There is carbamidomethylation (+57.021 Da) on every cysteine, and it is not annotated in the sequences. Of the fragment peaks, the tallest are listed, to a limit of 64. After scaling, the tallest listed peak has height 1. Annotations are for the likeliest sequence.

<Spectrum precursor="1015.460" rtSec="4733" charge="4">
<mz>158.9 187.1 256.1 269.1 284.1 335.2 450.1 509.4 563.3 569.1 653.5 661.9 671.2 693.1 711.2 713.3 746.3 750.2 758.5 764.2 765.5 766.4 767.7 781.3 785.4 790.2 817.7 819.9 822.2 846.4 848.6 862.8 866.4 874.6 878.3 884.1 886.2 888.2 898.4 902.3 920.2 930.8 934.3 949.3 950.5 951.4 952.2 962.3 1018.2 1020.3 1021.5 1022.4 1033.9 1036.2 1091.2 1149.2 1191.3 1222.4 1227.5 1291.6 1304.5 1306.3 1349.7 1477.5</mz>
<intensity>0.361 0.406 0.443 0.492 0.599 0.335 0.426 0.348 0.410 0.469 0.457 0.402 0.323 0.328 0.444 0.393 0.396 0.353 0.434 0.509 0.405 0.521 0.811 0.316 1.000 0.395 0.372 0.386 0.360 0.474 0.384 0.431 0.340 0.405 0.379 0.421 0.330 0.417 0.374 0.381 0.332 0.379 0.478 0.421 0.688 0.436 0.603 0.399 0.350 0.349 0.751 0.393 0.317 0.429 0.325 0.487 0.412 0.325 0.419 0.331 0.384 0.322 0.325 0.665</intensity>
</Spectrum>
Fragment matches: 1021.5: y9, 950.5: y8, 764.2: y7, 269.1: b2, 951.4: y8+i, 1036.2: b9, 450.1: y4, 949.3: b8, 563.3: y5, 1022.4: y9+i, 819.9: b15(2+), 1304.5: y11, 158.9: imm. W, 335.2: y3, 1349.7: b25(2+) or b12, 671.2: b6, 1033.9: b19(2+)
Possible identities:
#1 HMN[Deamidated]ADTDYSIAEAAFNKGETAMTINGPWAWSNIDTSK [uncertain]

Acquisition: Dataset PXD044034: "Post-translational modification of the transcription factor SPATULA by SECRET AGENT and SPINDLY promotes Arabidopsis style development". The sample was taken from Arabidopsis thaliana. Sample details: material: inflorescence. The protease used was trypsin. Fragment spectra were generated by HCD and measured on Orbitrap Fusion. Fragments were measured at unit resolution, so match them within 0.5 m/z.